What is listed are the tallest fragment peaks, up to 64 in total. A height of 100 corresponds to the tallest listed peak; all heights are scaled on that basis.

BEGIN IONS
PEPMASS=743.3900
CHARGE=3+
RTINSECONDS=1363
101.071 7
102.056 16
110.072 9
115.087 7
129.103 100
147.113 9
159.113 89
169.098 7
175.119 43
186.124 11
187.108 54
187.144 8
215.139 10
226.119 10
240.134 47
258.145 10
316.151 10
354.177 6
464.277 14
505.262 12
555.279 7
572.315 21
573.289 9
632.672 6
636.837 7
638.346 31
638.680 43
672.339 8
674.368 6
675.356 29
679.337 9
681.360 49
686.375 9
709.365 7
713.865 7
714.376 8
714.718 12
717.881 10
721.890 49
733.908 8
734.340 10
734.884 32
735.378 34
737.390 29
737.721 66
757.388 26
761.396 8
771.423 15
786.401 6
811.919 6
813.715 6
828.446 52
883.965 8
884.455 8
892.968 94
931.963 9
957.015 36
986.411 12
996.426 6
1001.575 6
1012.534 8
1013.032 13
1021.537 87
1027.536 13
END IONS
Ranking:
  SVEKENVAVESEKNLGPSRR [very high, 99%]
Modified residues: none
Monoisotopic mass: 2227.1557 Da
Mass error: -3.4 ppm
Backbone bonds with an ion: 10 of 19
Taxon: Homo sapiens
Order not fixed by the main ion series: S1-V2, E10-E12, K13-R19
Peak assignments:
- 102.06: immonium E
- 159.11: a2
- 169.10: b2-H2O
- 175.12: y1
- 187.11: b2
- 240.13: int. EK-H2O
- 258.15: int. EK
- 316.15: b3
- 464.28: y8++
- 555.28: b5-H2O
- 573.29: b5
- 636.84: y11++
- 638.35: y17+++
- 638.68: y17+++ isotope
- 681.36: y18+++
- 686.38: y12++
- 721.89: y13++
- 737.39: precursor-H2O+++
- 737.72: precursor-NH3+++
- 771.42: y14++
- 786.40: b7
- 828.45: y15++
- 883.97: y16-H2O++
- 884.46: y16-NH3++
- 892.97: y16++
- 957.02: y17++
- 1012.53: y18-H2O++
- 1013.03: y18-NH3++
- 1021.54: y18++
- 1027.54: b19++

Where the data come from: The sample was prepared from Homo sapiens. Sample conditions: strain: K562; material: cytoplasmic fraction; extract: total protein; method: nanoLC-MS/MS Q Exactive Plus, data-dependent. The peptides come from proteins digested with trypsin. The fragmentation method was HCD.